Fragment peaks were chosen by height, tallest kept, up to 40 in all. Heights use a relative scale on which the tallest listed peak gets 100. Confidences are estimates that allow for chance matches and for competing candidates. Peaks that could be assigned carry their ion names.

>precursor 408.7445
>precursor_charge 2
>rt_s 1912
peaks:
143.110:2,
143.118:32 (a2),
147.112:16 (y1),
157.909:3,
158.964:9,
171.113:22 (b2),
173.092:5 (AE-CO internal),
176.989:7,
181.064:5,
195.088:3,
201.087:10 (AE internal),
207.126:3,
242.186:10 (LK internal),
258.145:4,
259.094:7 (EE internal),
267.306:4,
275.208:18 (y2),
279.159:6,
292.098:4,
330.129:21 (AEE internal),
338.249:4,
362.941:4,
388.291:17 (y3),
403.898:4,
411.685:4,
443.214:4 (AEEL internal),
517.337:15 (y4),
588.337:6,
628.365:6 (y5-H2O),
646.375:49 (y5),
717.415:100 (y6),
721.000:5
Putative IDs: {"VAEELKK": "secure"}
Molecular formula: C36H65N9O12
Calculated mass: 815.4753 Da
Mass error: -1.0 ppm
Intensity explained: 81%
Backbone bonds with an ion: 6 of 6
Stretches of unproven order: none

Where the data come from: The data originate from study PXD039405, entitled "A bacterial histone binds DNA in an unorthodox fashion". Experimental condition: organism: Bdellovibrio bacteriovorus; material: cells; extract: whole cell extract; method: Q Exactive, HCD, 120 min gradient. Cleavage enzyme: trypsin. The fragments were produced by HCD.